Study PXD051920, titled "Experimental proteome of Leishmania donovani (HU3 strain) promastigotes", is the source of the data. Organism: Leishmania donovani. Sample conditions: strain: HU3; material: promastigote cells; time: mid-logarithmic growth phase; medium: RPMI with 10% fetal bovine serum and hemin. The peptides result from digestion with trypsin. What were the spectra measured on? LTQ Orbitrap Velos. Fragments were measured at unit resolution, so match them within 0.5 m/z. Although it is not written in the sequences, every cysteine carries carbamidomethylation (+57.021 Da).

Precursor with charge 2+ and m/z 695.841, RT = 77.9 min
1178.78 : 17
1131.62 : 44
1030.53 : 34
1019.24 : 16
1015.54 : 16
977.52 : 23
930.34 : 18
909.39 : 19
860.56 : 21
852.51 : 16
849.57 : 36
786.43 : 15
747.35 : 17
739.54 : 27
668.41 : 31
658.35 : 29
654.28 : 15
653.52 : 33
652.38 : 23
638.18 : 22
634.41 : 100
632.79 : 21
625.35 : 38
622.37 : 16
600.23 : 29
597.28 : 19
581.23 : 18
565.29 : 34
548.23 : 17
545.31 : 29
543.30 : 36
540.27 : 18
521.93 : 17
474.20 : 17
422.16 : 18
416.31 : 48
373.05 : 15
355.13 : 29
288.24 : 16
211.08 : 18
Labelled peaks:
  288.24 y2
  416.31 y3
  545.31 y4
  658.35 y5
  786.43 y6
  1030.53 y8
  1131.62 y9
Call: VCTDEQLEQIR
Chance of being right: 99%
Next best: -
Chemical formula: C56H95N17O22S; Stretches of unproven order: V1-C2, D4-E5, I10-R11